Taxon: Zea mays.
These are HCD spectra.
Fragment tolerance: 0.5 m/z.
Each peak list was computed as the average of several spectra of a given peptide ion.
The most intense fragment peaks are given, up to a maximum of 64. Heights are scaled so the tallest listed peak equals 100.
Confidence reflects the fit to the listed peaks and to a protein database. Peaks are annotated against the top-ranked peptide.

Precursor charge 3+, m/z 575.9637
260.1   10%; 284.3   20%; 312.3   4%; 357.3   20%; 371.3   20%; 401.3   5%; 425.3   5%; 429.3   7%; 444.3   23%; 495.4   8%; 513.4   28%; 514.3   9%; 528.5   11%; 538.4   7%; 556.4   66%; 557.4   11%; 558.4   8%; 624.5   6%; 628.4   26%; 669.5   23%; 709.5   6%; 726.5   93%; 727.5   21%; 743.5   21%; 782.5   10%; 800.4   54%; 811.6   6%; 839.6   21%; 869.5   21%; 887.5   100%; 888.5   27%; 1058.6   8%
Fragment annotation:
- y2+, 284.3
- y3+, 371.3
- y5+, 513.4
- y6+, 628.4
- y7+, 743.5
- y8+, 800.4
- y9+, 887.5
- y9++, 444.3
- b6+, 556.4
- b7+, 669.5
- b8+, 726.5
- b9+, 839.6
- y4-NH3+, 425.3
- y5-H2O+, 495.4
- y8-H2O+, 782.5
- y9-H2O+, 869.5
- b6-H2O+, 538.4
- b8-NH3+, 709.5
- a5+, 429.3
- a9+, 811.6
- y5+ isotope, 514.3
- b6+ isotope, 557.4
- b8+ isotope, 727.5
- y9+ isotope, 888.5
ID: KAGAEVIGISGDDAASHK
Probability: 99%
Close rivals: nothing close
PTMs: none | Elemental formula: C72H120N22O27 | Calculated mass: 1724.8693 Da | Share of listed intensity explained: 90%